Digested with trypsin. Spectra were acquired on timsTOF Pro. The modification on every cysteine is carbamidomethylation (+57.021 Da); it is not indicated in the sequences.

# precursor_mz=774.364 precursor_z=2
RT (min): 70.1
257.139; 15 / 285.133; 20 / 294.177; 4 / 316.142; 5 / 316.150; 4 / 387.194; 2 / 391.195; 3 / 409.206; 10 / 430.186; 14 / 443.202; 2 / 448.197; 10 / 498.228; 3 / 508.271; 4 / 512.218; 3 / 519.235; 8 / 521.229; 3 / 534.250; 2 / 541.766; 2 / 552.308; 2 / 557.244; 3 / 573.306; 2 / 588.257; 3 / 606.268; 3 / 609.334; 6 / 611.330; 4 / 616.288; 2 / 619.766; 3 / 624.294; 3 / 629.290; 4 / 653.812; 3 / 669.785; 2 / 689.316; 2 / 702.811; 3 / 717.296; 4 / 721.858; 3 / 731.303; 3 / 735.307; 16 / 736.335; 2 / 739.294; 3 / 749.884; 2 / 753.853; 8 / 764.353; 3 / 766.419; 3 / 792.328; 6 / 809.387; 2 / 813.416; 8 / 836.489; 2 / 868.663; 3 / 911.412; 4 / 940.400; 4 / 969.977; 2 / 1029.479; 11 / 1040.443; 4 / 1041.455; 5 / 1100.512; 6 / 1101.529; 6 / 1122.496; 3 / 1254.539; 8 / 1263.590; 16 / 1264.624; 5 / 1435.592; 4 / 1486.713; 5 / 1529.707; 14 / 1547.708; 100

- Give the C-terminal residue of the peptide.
  Lysine [K].

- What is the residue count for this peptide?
  13 residues.

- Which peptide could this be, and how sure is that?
  HFYASEGFTVDFK (0.99)

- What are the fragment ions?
  257.139 (a2); 285.133 (b2); 294.177 (y2); 316.150 (int. TVD); 391.195 (y3-H2O); 409.206 (y3); 430.186 (b3-H2O); 448.197 (b3); 508.271 (y4); 519.235 (b4); 541.766 (y10-H2O++); 588.257 (b5-H2O); 606.268 (b5); 609.334 (y5); 717.296 (b6-H2O); 735.307 (b6); 792.328 (b7); 813.416 (y7); 1029.479 (y9); 1040.443 (b9); 1100.512 (y10); 1254.539 (b11); 1263.590 (y11); 1547.708 (precursor)

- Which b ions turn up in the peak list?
  b2, b3, b4, b5, b6, b7, b9 and b11.

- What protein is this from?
  Alpha-1-antiproteinase-like protein (antiprot1, A0A8C7PFG9, Oncorhynchus mykiss), residues 180 to 192; number of other genes with the same peptide: 1.